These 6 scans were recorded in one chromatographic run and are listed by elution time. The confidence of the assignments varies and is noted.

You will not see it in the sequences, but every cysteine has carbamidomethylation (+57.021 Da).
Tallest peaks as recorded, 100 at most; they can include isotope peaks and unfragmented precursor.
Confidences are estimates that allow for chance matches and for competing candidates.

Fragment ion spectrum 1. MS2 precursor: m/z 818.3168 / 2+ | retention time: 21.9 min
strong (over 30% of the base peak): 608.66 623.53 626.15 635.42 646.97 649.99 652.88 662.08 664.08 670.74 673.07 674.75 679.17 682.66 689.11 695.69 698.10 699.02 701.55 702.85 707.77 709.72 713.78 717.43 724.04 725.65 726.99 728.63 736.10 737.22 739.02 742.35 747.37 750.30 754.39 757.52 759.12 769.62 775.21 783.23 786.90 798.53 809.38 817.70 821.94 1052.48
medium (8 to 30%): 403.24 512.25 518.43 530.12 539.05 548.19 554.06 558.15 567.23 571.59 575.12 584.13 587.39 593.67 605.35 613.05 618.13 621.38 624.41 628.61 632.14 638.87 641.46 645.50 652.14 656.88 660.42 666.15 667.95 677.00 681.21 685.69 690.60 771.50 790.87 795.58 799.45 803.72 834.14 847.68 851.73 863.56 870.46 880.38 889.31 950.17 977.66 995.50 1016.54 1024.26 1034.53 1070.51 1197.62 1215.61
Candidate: no reliable match

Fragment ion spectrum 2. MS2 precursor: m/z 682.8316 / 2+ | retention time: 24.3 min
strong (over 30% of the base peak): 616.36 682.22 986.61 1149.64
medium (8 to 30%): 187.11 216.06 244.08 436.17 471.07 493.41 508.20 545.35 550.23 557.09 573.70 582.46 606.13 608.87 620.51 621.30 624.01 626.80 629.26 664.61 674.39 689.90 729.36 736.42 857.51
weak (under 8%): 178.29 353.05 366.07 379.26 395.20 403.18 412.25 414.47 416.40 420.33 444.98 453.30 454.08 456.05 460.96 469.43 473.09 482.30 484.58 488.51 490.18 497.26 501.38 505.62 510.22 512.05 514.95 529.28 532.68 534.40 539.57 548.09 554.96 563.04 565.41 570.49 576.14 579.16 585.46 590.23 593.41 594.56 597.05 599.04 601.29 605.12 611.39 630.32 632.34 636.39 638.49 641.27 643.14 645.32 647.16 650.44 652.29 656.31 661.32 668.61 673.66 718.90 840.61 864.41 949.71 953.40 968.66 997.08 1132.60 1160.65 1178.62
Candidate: no peptide assigned

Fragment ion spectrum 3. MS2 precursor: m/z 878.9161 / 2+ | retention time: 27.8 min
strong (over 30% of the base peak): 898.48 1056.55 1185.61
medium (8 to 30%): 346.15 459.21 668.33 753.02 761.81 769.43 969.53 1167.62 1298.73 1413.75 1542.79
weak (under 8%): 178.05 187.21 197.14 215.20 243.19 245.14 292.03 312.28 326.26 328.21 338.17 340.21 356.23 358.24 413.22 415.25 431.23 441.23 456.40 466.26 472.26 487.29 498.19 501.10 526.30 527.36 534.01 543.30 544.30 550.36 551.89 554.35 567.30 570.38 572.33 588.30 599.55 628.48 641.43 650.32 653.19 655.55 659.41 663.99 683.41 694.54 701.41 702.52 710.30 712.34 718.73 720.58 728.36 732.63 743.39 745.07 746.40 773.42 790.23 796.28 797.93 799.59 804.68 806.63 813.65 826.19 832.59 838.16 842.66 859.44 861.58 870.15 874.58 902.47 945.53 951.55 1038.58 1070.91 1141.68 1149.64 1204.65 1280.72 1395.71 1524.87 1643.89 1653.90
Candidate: LTEDIESAETTTQYR 99%
PTMs: none | Intensity explained: 72% | Cleavages seen: 13 of 14 | Order taken from the database: Y14-R15
Explained peaks:
mz,ion
1185.61,y_10
1056.55,y_9
898.48,y_7
969.53,y_8
1413.75,y_12
769.43,y_6
1298.73,y_11
459.21,b_4
1167.62,y_10-H2O
1542.79,y_13
668.33,y_5
215.20,b_2
870.15,precursor-H2O²⁺
544.30,a_5
567.30,y_4
1524.87,y_13-H2O
572.33,b_5
554.35,b_5-H2O
441.23,b_4-H2O
1038.58,y_9-H2O
326.26,b_3-H2O
338.17,y_2
701.41,b_6
1395.71,y_12-H2O
431.23,a_4
466.26,y_3
1643.89,y_14
187.21,a_2
197.14,b_2-H2O
683.41,b_6-H2O
951.55,y_8-H2O
702.52,b_6 13C
859.44,b_8

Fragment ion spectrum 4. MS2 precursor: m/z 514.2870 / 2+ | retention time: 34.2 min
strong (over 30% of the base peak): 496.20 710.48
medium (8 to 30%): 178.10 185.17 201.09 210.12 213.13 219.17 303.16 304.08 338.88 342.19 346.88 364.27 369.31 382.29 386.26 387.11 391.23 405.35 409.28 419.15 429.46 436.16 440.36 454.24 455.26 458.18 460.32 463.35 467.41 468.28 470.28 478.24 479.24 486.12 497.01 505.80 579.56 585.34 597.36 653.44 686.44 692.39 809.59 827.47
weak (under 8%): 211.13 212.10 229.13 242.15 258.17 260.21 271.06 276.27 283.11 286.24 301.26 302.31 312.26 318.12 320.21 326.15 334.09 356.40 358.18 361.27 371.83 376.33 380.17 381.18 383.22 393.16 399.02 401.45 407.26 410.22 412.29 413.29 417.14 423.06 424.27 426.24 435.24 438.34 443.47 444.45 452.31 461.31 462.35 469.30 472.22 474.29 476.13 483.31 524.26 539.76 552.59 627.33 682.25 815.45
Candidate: LVEPLTGVEA 60%; else something unlisted 40%
Explained peaks:
mz,ion
710.48,b_7
809.59,b_8
185.17,a_2
686.44,y_7
692.39,b_7-H2O
653.44,b_6
219.17,y_2
342.19,b_3
213.13,b_2
318.12,y_3
815.45,y_8

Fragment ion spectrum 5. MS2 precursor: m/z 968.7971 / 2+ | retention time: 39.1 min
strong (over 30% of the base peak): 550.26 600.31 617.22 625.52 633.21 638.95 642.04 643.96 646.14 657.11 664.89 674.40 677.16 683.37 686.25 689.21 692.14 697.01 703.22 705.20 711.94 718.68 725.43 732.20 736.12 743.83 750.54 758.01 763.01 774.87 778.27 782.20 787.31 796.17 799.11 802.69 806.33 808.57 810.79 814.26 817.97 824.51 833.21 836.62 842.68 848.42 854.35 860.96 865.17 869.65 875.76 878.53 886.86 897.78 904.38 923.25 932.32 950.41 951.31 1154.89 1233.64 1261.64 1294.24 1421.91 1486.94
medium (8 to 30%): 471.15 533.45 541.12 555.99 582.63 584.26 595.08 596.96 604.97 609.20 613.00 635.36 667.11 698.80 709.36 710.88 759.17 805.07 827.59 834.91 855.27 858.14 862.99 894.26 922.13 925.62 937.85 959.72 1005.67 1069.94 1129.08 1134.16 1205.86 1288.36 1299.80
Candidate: unknown

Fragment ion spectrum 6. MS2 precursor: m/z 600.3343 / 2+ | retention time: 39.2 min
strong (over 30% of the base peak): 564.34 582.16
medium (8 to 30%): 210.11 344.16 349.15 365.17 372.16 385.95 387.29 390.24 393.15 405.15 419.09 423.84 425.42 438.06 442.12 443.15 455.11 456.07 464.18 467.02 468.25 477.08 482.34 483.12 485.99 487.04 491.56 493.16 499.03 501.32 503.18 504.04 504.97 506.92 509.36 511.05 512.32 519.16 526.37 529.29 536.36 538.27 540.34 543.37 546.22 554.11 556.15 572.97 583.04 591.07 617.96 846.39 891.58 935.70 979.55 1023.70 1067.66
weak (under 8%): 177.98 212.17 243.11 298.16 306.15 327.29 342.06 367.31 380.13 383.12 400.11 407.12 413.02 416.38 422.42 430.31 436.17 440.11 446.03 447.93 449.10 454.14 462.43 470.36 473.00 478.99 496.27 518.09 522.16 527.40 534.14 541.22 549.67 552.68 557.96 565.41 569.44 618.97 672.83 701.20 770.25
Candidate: unassigned

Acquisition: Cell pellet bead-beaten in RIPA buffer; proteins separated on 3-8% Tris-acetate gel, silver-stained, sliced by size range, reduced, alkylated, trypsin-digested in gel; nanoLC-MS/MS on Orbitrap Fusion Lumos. The proteins had been digested by trypsin. The data come from Orbitrap Fusion Lumos. Low-resolution MS/MS; allow 0.5 m/z on fragment masses.